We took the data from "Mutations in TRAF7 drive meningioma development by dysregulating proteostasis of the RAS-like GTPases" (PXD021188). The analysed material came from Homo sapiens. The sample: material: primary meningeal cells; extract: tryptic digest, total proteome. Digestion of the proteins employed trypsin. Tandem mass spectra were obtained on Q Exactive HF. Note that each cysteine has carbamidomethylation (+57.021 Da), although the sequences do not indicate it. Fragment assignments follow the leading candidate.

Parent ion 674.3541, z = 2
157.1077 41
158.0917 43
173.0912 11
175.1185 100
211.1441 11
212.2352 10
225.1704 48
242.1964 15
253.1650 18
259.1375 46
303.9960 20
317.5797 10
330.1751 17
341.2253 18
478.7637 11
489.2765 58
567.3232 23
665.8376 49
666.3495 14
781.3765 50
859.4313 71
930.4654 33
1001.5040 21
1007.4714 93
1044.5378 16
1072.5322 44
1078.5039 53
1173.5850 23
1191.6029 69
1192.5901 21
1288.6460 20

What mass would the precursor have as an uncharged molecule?
Take the m/z, subtract 1.00728, multiply what remains by 2, and you get 1346.694 Da.

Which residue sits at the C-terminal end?
Arginine, written R.

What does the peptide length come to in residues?
12 residues in total.

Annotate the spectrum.
175.12,y1 +R
489.28,y5
781.38,y7 +YE
1007.47,y9 +PE
1078.50,y10 +A
1191.60,y11 +L
341.23,b3 +RLA
567.32,b5 +PE
859.43,b7 +YE
930.47,b8 +A
1001.50,b9 +A
1072.53,b10 +A
1173.59,b11 +T
157.11,y1-H2O
158.09,y1-NH3
259.14,y2-NH3
330.18,y3-NH3
253.17,b2-NH3
242.20,a2
1044.54,a10
665.84,p-NH3(2+)
173.09,int AT

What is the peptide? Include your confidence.
RLAPEYEAAATR
Estimated confidence: near certain
Next best: none found